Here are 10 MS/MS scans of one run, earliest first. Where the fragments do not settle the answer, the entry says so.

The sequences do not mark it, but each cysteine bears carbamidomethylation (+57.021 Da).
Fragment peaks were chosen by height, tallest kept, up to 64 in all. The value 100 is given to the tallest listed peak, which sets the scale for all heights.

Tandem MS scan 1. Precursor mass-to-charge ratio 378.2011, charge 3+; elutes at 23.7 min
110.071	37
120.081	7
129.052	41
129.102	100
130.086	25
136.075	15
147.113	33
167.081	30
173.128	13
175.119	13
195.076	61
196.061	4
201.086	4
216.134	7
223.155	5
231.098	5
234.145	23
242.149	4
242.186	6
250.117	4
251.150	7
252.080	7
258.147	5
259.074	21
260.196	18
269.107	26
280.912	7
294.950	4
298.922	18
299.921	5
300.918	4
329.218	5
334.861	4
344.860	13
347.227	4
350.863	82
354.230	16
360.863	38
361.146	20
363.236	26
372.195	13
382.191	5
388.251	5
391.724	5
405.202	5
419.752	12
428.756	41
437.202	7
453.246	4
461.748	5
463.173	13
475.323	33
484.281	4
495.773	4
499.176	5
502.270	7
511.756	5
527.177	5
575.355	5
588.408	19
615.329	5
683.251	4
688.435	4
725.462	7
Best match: EM[+15.9949]MHISKLK
Estimated probability: 95%
Labelled peaks:
y(1)-H2O+	129.102
y(7)++	428.756
H immonium	110.071
y(4)+	475.323
y(1)+	147.113
y(6)++	363.236
y(1)-NH3+	130.086
b(2)-H2O+	259.074
y(5)+	588.408
y(2)+	260.196
y(6)-H2O++	354.230
precursor-H2O+++	372.195
y(7)-H2O++	419.752
b(7)++	437.202
y(6)+	725.462
y(8)++	502.270
y(2)-H2O+	242.186
ISK internal	329.218
b(4)-H2O+	527.177
MHI internal	382.191

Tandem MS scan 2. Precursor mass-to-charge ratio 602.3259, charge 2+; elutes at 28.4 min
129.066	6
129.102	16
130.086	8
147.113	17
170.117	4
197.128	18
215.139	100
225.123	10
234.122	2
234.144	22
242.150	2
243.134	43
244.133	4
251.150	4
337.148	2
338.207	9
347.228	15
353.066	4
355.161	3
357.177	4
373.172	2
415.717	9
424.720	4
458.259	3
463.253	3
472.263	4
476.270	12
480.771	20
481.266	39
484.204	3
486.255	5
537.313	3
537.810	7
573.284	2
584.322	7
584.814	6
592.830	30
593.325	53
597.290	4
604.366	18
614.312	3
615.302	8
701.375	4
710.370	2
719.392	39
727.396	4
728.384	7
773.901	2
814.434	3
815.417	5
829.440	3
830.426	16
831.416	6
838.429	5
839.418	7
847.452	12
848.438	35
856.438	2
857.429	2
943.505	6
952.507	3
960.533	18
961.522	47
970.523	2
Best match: EILQ[+0.9840]DKELSK
Estimated probability: 99%
Labelled peaks:
a(2)+	215.139
precursor-H2O++	593.325
y(8)+	961.522
b(2)+	243.134
y(6)+	719.392
y(8)++	481.266
y(7)+	848.438
y(2)+	234.144
y(5)+	604.366
y(1)+	147.113
y(7)-H2O+	830.426
y(1)-H2O+	129.102
y(3)+	347.228
y(4)+	476.270
b(2)-H2O+	225.123
b(3)-H2O+	338.207
y(7)-H2O++	415.717
y(1)-NH3+	130.086
b(7)-H2O+	839.418
y(9)++	537.810
b(6)+	728.384
y(7)-NH3+	831.416
y(8)-H2O+	943.505
LQ[+0.9840]DK internal	486.255
y(7)++	424.720
y(8)-H2O++	472.263
y(6)-H2O+	701.375
y(4)-H2O+	458.259
b(8)-H2O+	952.507
Q[+0.9840]DK internal	373.172
b(6)-H2O+	710.370
b(8)+	970.523
b(7)+	857.429

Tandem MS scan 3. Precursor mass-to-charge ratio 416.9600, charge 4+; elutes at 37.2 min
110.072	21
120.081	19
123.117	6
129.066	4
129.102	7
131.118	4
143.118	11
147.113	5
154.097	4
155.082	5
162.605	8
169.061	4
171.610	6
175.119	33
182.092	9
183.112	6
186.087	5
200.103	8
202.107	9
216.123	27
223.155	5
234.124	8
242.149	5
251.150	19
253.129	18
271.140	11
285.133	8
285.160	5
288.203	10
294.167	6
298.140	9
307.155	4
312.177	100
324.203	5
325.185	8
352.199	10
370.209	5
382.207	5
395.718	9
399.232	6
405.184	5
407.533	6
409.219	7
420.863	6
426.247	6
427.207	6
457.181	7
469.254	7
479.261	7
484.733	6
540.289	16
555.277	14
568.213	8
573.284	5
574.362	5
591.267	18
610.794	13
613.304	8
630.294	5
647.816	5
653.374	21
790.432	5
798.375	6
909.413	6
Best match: QAAVGQ[+0.9840]GDFHLLDHR
Estimated probability: 55%
Alternative assignments: QAAVGQGDFHLLDHR via the M+1 peak (prob. 45%)
Deamidation and a 13C precursor both add about 1 Da.
Labelled peaks for the first candidate:
y(2)+	312.177
y(1)+	175.119
y(5)+	653.374
H immonium	110.072
F immonium	120.081
HL internal	251.150
b(3)-H2O+	253.129
y(4)+	540.289
y(9)++	555.277
y(10)-H2O++	610.794
b(3)+	271.140
b(4)-H2O+	352.199
b(2)-H2O+	182.092
y(6)++	395.718
b(2)+	200.103
FH internal	285.133
y(7)++	469.254
GDFH internal	457.181
b(5)-H2O+	409.219
HLLD internal	479.261
y(2)-H2O+	294.167
y(3)+	427.207
y(6)+	790.432
b(4)+	370.209
HL-CO internal	223.155
AAV internal	242.149

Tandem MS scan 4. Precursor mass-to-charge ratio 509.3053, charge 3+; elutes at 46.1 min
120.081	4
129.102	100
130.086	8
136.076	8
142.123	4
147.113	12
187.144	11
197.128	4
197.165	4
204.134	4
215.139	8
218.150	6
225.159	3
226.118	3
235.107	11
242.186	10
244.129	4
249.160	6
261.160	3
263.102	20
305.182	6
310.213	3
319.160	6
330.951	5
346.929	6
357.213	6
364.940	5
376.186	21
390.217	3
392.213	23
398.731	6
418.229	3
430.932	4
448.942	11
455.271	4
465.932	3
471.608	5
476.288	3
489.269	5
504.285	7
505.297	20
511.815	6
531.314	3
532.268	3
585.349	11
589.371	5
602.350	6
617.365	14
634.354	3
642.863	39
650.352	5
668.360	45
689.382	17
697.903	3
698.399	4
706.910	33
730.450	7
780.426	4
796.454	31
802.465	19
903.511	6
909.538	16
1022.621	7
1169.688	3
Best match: LKDFLIKYISSAK
Estimated probability: 99%
Labelled peaks:
y(1)-H2O+	129.102
y(6)+	668.360
y(11)++	642.863
y(12)++	706.910
y(7)+	796.454
y(4)+	392.213
DFL internal	376.186
y(5)+	505.297
DF internal	263.102
y(8)+	909.538
b(5)+	617.365
y(1)+	147.113
y(10)++	585.349
DF-CO internal	235.107
b(2)+	242.186
y(1)-NH3+	130.086
Y immonium	136.076
b(6)+	730.450
b(4)+	504.285
y(9)+	1022.621
b(3)+	357.213
y(7)++	398.731
y(2)+	218.150
y(3)+	305.182
y(9)++	511.815
DFLI internal	489.269
y(6)-H2O+	650.352
y(12)+++	471.608
a(5)+	589.371
b(4)-NH3++	244.129
y(8)++	455.271
F immonium	120.081
y(12)-NH3++	698.399
FL internal	261.160
b(2)-NH3+	225.159
y(11)-NH3++	634.354
y(12)-H2O++	697.903
a(4)+	476.288
y(10)+	1169.688
y(7)-NH3++	390.217

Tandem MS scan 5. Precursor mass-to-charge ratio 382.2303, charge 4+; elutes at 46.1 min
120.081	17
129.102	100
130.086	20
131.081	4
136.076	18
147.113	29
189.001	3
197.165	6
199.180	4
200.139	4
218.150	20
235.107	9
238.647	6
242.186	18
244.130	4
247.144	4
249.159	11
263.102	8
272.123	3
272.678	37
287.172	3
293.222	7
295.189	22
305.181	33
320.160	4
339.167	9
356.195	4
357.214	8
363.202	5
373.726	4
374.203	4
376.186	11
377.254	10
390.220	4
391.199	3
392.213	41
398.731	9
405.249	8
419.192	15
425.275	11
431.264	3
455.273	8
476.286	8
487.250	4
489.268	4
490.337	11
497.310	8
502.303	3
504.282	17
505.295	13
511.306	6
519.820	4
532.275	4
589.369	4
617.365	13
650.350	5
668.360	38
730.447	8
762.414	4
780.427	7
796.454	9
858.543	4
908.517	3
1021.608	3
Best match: LKDFLIKYISSAK
Estimated probability: 99%
Labelled peaks:
y(1)-H2O+	129.102
y(4)+	392.213
y(6)+	668.360
y(3)+	305.181
y(1)+	147.113
y(1)-NH3+	130.086
y(2)+	218.150
Y immonium	136.076
b(2)+	242.186
F immonium	120.081
b(4)+	504.282
y(5)+	505.295
b(5)+	617.365
DFL internal	376.186
DF-CO internal	235.107
y(7)+	796.454
y(7)++	398.731
b(6)+	730.447
IKY internal	405.249
DF internal	263.102
y(8)++	455.273
a(4)+	476.286
b(3)+	357.214
b(8)++	511.306
y(6)-H2O+	650.350
y(2)-H2O+	200.139
b(4)-NH3+	487.250
DFLI internal	489.268
y(7)-NH3++	390.220
a(5)+	589.369
b(7)+	858.543
y(4)-H2O+	374.203
b(4)-NH3++	244.130
KDF internal	391.199
b(8)-H2O++	502.303
b(8)+	1021.608
y(3)-H2O+	287.172

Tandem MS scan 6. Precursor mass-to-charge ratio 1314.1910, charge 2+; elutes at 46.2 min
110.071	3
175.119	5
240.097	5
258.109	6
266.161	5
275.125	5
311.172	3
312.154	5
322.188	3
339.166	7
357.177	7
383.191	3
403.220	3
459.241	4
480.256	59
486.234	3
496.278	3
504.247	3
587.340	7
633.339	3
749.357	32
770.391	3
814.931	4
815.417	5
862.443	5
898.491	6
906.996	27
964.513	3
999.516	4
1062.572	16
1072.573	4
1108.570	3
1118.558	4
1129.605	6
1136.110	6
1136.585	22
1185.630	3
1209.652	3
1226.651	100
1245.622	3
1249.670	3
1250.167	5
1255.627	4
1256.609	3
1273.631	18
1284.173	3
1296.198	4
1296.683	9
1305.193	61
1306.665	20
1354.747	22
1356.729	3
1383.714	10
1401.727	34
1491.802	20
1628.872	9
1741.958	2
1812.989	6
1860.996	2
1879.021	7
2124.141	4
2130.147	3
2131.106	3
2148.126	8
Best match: EQVFPVDALHHKPGPLLPGDSAFR
Estimated probability: 99%
Labelled peaks:
y(12)+	1226.651
precursor-H2O++	1305.193
y(4)+	480.256
b(12)+	1401.727
y(7)+	749.357
y(17)++	906.996
y(13)+	1354.747
b(10)+	1136.585
y(14)+	1491.802
b(11)+	1273.631
y(20)++	1062.572
b(12)-H2O+	1383.714
y(15)+	1628.872
b(20)+	2148.126
b(3)+	357.177
b(3)-H2O+	339.166
b(17)+	1879.021
y(11)+	1129.605
y(21)++	1136.110
y(17)+	1812.989
b(2)+	258.109
y(17)-NH3++	898.491
b(2)-H2O+	240.097
HK internal	266.161
PVD internal	312.154
y(8)+	862.443
HH internal	275.125
y(1)+	175.119
y(23)++ isotope	1250.167
y(15)++	814.931
b(10)-H2O+	1118.558
y(20)+	2124.141
y(10)+	1072.573
b(9)+	999.516
b(11)-H2O+	1255.627
HHK internal	403.220
PVDA internal	383.191
PVDALH internal	633.339
y(2)+	322.188
y(18)++	964.513
y(22)++	1185.630
b(20)-NH3+	2131.106
b(11)-NH3+	1256.609
b(4)+	504.247
PVDAL internal	496.278
H immonium	110.071
b(4)-H2O+	486.234
y(23)++	1249.670
y(16)+	1741.958
b(17)-H2O+	1860.996

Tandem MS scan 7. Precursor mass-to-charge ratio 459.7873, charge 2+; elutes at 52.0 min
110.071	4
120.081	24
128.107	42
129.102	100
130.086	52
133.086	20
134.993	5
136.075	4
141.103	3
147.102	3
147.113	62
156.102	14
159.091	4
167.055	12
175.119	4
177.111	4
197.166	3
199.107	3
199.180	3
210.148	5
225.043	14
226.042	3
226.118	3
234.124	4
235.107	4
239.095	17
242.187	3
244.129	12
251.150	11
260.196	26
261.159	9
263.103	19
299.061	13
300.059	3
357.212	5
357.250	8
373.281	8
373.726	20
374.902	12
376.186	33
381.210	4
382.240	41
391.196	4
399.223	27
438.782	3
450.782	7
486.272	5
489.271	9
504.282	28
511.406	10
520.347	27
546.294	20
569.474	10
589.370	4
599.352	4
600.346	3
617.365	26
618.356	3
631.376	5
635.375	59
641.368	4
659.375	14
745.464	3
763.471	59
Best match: [+42.0106]-LKDFLIK
Estimated probability: 99%
Labelled peaks:
y(1)-H2O+	129.102
y(1)+	147.113
y(5)+	635.375
y(6)+	763.471
y(1)-NH3+	130.086
a(1)+	128.107
y(6)++	382.240
DFL internal	376.186
KDFL internal	504.282
y(4)+	520.347
b(3)+	399.223
y(5)-H2O+	617.365
y(2)+	260.196
F immonium	120.081
b(4)+	546.294
y(6)-NH3++	373.726
DF internal	263.103
b(5)+	659.375
b(1)+	156.102
KD internal	244.129
FL internal	261.159
DFLI internal	489.271
y(3)+	373.281
precursor-H2O++	450.782
a(5)+	631.376
DF-CO internal	235.107
b(3)-H2O+	381.210
b(5)-H2O+	641.368
KDF internal	391.196
y(2)-H2O+	242.187
y(6)-H2O+	745.464

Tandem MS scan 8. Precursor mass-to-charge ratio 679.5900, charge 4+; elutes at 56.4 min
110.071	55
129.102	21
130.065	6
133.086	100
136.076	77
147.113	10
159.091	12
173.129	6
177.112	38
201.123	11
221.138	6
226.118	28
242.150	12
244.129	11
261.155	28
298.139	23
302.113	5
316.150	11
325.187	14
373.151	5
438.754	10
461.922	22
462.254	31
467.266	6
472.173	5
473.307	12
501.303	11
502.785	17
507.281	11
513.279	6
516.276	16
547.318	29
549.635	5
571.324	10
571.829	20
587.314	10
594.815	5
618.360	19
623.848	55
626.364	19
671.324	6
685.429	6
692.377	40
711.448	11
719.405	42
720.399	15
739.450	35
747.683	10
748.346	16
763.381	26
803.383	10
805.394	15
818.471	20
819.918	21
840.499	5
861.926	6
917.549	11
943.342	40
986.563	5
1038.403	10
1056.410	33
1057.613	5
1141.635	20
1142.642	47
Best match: HPDYDEEGLYGAILPQVVTAGTITR
Estimated probability: 90%
Labelled peaks:
Y immonium	136.076
H immonium	110.071
y(11)+	1142.642
y(7)+	719.405
b(8)+	943.342
y(5)+	547.318
y(11)++	571.829
y(8)+	818.471
y(6)+	618.360
PQV internal	325.187
GAI internal	242.150
y(9)+	917.549
b(9)-H2O+	1038.403
b(8)++	472.173

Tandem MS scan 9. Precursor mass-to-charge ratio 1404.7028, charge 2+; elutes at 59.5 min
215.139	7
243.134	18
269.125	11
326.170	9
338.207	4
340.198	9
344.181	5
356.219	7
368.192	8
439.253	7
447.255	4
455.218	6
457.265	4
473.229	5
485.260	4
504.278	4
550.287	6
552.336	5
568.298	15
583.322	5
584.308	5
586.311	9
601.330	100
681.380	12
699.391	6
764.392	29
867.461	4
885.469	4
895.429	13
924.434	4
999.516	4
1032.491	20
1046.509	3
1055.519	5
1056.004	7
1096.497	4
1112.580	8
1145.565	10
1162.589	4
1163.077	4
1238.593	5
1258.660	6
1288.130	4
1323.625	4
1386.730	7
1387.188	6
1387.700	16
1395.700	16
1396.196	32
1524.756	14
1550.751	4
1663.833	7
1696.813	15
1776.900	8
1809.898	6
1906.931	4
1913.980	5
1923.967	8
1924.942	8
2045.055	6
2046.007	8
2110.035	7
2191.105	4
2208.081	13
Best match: ELIETLWNLGDHELLHMYPGNVSK
Estimated probability: 99%
Labelled peaks:
y(6)+	601.330
precursor-NH3++	1396.196
y(7)+	764.392
y(9)+	1032.491
b(2)+	243.134
precursor-H2O++	1395.700
y(12)+	1387.700
b(5)-H2O+	568.298
y(15)+	1696.813
y(13)+	1524.756
b(18)+	2208.081
y(8)+	895.429
b(6)-H2O+	681.380
PGN internal	269.125
y(10)+	1145.565
IET-H2O internal	326.170
b(5)+	586.311
PGNV internal	368.192
b(15)+	1776.900
a(2)+	215.139
b(3)+	356.219
b(14)+	1663.833
y(18)+	2110.035
b(6)+	699.391
y(16)+	1809.898
y(11)+	1258.660
b(21)++	1238.593
y(6)-H2O+	583.322
IET internal	344.181
y(6)-NH3+	584.308
y(18)++	1055.519
b(16)+	1913.980
y(20)++	1162.589
y(5)+	504.278
b(4)+	485.260
b(22)++	1288.130
b(7)+	885.469
y(17)-NH3+	1906.931
b(13)+	1550.751
a(4)+	457.265
b(3)-H2O+	338.207
b(8)+	999.516
y(4)+	447.255
b(7)-H2O+	867.461
y(18)-H2O++	1046.509

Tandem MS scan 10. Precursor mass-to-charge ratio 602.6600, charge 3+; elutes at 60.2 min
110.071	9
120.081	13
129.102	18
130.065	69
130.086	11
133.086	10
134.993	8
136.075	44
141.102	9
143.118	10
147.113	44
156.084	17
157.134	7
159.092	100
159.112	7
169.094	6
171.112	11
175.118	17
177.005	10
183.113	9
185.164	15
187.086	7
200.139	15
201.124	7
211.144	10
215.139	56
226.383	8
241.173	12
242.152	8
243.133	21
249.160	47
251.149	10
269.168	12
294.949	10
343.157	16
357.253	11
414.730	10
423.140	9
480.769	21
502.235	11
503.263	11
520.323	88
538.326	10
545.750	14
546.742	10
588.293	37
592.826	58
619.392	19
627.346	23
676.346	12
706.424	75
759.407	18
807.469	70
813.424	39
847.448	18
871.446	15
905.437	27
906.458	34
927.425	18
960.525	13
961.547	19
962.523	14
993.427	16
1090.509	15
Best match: KNLAAEWWTSVVVFR
Estimated probability: 99%
Labelled peaks:
W immonium	159.092
y(4)+	520.323
y(6)+	706.424
y(7)+	807.469
b(7)+	813.424
b(6)+	627.346
y(5)+	619.392
y(1)+	175.118
F immonium	120.081

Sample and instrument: The biological material was derived from Homo sapiens. Proteolytic enzyme: trypsin. Fragmented using HCD.